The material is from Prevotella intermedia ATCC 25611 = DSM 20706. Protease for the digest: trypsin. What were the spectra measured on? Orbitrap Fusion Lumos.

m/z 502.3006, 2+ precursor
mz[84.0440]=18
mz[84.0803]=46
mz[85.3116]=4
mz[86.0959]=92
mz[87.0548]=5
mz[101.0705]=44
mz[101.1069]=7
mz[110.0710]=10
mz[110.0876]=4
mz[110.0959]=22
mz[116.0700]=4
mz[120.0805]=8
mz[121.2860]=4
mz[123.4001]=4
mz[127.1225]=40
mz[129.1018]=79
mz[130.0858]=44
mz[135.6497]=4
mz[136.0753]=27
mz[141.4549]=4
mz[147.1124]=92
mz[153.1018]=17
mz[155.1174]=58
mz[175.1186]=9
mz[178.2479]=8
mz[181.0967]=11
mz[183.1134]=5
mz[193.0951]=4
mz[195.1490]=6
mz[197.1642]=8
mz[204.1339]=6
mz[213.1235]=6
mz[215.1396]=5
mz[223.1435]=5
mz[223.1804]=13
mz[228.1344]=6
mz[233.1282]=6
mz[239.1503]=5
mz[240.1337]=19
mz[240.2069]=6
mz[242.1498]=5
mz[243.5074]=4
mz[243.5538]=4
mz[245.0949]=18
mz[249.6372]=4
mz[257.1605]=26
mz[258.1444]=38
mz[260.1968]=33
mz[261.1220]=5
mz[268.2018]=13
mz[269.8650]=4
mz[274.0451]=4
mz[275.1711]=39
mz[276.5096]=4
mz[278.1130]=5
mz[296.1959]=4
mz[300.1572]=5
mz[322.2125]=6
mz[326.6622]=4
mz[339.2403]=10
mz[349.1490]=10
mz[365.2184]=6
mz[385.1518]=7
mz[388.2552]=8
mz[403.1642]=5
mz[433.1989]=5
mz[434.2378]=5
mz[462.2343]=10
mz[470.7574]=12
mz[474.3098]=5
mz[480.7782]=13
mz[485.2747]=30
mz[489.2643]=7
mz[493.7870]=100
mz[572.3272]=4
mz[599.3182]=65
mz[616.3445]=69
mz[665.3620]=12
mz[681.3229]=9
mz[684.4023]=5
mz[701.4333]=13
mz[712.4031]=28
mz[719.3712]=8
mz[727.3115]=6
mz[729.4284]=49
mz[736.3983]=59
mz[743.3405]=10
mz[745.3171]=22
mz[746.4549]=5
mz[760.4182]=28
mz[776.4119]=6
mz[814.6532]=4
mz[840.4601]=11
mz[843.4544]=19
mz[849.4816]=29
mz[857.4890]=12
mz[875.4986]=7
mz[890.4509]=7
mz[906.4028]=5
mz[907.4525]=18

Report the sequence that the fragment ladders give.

With a charge of 2+, the precursor at m/z 502.3006 amounts to 1002.587 Da as a neutral molecule.

From a start of water plus a proton (19.018), the y ions read from the C-terminal end:
y1 147.1124: +128.0946 = K
y2 275.1711: +128.0587 = Q
y3 388.2552: +113.0841 = L/I
y5 665.3620: +277.1068 = possibly N + Y (order not shown)
y6 736.3983: +71.0363 = A
y7 849.4816: +113.0833 = L/I
Gap between the last y ion and the whole peptide (MH+): 154.11 = K with the terminal +26.02

The b-ion series, read from the N-terminus, with a start of 1.007 (one proton):
b1 155.1174: +154.1101 = K with the terminal +26.02
b2 268.2018: +113.0844 = L/I
b3 339.2403: +71.0385 = A
b5 616.3445: +277.1042 = possibly N + Y (order not shown)
b6 729.4284: +113.0839 = L/I
b7 857.4890: +128.0606 = Q
Last b -> MH+ - H2O (whole peptide): 128.09 = K

Result: (+26)-KLA[277.1042]LQK, incomplete where a mass is shown. L stands for leucine or isoleucine, which have the same mass.

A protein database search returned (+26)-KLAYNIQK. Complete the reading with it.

277.1042 = YN (calculated 277.106)
Total: 1002.586 Da calculated, 1002.587 Da from the precursor.

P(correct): 0.90
Ion assignments: 84.0440 -> immonium Q-NH3; 84.0803 -> immonium K-NH3; 86.0959 -> immonium L/I; 87.0548 -> immonium N; 101.0705 -> immonium Q; 101.1069 -> immonium K; 127.1225 -> a1; 129.1018 -> y1-H2O; 130.0858 -> y1-NH3; 136.0753 -> immonium Y; 147.1124 -> y1; 155.1174 -> b1; 228.1344 -> internal-NI; 240.2069 -> a2; 242.1498 -> internal-IQ; 257.1605 -> y2-H2O; 258.1444 -> y2-NH3; 268.2018 -> b2; 275.1711 -> y2; 278.1130 -> internal-YN; 322.2125 -> b3-NH3; 339.2403 -> b3; 349.1490 -> internal-AYN; 365.2184 -> b6++; 388.2552 -> y3; 462.2343 -> internal-LAYN; 485.2747 -> b4-NH3; 493.7870 -> precursor-NH3++; 599.3182 -> b5-NH3; 616.3445 -> b5; 665.3620 -> y5; 701.4333 -> a6; 712.4031 -> b6-NH3; 719.3712 -> y6-NH3; 729.4284 -> b6; 736.3983 -> y6; 840.4601 -> b7-NH3; 849.4816 -> y7; 857.4890 -> b7